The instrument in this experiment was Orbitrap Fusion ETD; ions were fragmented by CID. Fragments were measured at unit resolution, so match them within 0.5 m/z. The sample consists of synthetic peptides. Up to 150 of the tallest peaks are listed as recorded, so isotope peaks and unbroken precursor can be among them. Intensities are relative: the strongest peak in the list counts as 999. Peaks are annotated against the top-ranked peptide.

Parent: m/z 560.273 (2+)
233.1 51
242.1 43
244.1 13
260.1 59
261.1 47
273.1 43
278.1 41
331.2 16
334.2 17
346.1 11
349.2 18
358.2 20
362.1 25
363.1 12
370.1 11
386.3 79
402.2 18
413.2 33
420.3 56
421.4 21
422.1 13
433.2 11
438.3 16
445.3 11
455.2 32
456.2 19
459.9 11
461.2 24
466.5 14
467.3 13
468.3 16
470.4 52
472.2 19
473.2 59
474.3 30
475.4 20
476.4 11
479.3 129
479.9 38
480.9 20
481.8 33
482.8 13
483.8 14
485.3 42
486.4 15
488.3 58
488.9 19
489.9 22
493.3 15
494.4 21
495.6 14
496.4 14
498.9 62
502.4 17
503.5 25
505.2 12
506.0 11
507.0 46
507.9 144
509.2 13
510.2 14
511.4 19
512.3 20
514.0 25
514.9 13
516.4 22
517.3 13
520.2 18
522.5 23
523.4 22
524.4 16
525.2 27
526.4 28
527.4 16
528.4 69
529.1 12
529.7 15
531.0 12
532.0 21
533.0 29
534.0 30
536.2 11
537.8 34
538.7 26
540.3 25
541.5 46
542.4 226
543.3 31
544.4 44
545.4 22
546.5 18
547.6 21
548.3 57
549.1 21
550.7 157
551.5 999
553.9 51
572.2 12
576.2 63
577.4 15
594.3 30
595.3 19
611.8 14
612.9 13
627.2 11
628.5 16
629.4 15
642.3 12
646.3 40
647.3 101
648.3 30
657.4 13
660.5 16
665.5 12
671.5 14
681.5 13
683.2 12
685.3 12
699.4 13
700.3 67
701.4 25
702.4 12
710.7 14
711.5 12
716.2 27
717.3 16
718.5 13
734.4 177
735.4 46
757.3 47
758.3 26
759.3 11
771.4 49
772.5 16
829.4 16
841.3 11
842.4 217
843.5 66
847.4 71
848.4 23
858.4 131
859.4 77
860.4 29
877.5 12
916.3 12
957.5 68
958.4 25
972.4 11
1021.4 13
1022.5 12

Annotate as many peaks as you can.
y3-H2O 260.1
b3 273.1
y3 278.1
a4 358.2
b4 386.3
y5 420.3
y5 M+1 421.4
b5-H2O 455.2
b5 473.2
b10++ or y10-H2O++ 479.3
b11++ 507.9
prec-H2O++ 551.5
y6 576.2
y6 M+1 577.4
y7 647.3
y7 M+1 648.3
b7 700.3
b7 M+1 701.4
y8 734.4
y8 M+1 735.4
b8 771.4
b8 M+1 772.5
b9 842.4
b9 M+1 843.5
y9 847.4
y9 M+1 848.4

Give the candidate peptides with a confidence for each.
- GSQLSARAADGS (secure, 99%)

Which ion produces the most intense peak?
You are looking at prec-H2O++ at m/z 551.5, which corresponds to the whole peptide after loss of water.